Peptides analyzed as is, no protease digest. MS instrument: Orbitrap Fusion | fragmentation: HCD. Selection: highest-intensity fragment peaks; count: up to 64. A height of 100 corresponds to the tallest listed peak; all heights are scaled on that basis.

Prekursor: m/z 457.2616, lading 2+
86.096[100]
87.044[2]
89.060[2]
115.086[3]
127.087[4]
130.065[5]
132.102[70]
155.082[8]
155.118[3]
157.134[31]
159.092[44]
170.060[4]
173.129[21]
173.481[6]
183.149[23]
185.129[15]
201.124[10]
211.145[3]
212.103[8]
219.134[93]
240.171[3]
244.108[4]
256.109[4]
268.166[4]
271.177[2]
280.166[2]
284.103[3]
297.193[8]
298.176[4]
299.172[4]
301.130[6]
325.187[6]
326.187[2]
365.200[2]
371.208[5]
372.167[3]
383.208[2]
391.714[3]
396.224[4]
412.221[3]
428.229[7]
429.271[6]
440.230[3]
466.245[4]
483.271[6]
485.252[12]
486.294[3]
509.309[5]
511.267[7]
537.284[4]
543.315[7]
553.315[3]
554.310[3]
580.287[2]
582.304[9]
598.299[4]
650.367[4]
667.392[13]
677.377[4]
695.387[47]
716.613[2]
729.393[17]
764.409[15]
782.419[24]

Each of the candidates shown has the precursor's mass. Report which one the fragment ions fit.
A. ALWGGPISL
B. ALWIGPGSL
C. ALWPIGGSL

Option A. Matched fragment ions of the b and y series: 13 for A, 8 for B and 8 for C.

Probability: 0.99
Peaks accounted for:
| m/z | ion |
|---|---|
| 86.096 | L/I immonium |
| 127.087 | int. GP-CO |
| 132.102 | y1 |
| 155.082 | int. GP |
| 157.134 | a2 |
| 159.092 | W immonium |
| 183.149 | int. PI-CO |
| 185.129 | b2 |
| 201.124 | y2-H2O |
| 211.145 | int. PI |
| 212.103 | int. GGP |
| 219.134 | y2 |
| 244.108 | int. WG |
| 268.166 | int. GPI |
| 280.166 | int. PIS-H2O |
| 298.176 | int. PIS |
| 301.130 | int. WGG |
| 325.187 | int. GGPI |
| 371.208 | b3 |
| 428.229 | b4 |
| 429.271 | y4 |
| 485.252 | b5 |
| 486.294 | y5 |
| 543.315 | y6 |
| 554.310 | a6 |
| 582.304 | b6 |
| 667.392 | a7 |
| 677.377 | b7-H2O |
| 695.387 | b7 |
| 729.393 | y7 |
| 764.409 | b8-H2O |
| 782.419 | b8 |